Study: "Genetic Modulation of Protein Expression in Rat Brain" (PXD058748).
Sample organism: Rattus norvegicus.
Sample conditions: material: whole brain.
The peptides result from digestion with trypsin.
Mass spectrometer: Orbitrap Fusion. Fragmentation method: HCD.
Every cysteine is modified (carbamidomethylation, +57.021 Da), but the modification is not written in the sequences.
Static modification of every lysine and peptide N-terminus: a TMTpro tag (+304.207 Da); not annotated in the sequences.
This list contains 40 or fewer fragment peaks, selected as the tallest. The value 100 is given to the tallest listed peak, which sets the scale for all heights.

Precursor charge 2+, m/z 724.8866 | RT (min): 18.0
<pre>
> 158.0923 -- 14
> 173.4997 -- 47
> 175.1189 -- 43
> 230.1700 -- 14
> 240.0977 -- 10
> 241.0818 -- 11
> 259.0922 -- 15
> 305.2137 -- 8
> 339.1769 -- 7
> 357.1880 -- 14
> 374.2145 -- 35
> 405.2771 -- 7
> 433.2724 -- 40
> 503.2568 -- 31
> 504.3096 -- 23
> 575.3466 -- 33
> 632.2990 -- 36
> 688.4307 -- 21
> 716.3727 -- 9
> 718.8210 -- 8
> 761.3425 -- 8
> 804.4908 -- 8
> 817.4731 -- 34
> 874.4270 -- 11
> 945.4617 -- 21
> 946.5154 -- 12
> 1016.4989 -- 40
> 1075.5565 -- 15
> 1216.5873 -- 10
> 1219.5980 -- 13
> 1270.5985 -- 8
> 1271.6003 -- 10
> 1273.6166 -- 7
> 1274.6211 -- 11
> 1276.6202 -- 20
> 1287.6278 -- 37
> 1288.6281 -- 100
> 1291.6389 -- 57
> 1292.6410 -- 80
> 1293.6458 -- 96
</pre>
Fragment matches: y1-NH3 158.0923 | y1 175.1189 | internal EE-H2O 241.0818 | internal EE 259.0922 | intact tag 305.2137 | y3-NH3 357.1880 | y3 374.2145 | a1 405.2771 | b1 433.2724 | y4 503.2568 | b2 504.3096 | b3 575.3466 | y5 632.2990 | b4 688.4307 | precursor-NH3++ 716.3727 | y6 761.3425 | b5 817.4731 | y7 874.4270 | y8 945.4617 | b6 946.5154 | y9 1016.4989 | b7 1075.5565
Putative peptide: QAALEEEQAR
Posterior probability: 99%
Mods: only the fixed ones
Calculated monoisotopic mass: 1447.7592 Da
Backbone bonds with an ion: 8 of 9
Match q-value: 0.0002
Organism: Rattus norvegicus
Measured neutral mass: 1447.759 Da
Order taken from the database: Q8-A9